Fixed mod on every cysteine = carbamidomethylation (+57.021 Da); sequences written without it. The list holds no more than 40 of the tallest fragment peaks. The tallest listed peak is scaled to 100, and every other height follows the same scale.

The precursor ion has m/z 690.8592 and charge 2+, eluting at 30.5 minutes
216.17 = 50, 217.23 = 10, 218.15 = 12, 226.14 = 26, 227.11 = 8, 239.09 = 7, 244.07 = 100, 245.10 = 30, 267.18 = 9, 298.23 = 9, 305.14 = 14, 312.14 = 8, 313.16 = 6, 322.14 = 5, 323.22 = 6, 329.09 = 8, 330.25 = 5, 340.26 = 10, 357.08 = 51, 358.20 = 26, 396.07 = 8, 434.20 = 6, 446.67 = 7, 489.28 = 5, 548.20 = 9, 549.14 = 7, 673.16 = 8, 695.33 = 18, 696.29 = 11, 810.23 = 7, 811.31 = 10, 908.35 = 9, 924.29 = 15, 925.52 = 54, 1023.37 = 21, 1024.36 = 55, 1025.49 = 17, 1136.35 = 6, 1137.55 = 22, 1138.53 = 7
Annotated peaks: y2 = 218.15, a2 = 239.09, b2 = 267.18, y3-H2O = 329.09, b3 = 396.07, y5 = 489.28, b5-H2O = 548.20
Call: HEEVAALAAAAEAK
Posterior probability: 90%
Close rivals: none
Precursor error: -0.5 ppm
Protein: Putative thiamine pyrophosphate-containing protein YdaP (ydaP, P96591)

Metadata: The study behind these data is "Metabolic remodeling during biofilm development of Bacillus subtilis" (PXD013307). This one is from Bacillus subtilis subsp. subtilis NCIB 3610 = ATCC 6051 = DSM 10. Conditions of this sample: strain: NCIB 3610; material: pellicle biofilm cells; time: 28 h. The proteins had been digested by trypsin. Fragmentation was done with HCD. Expect fragment mass errors of up to 0.5 m/z.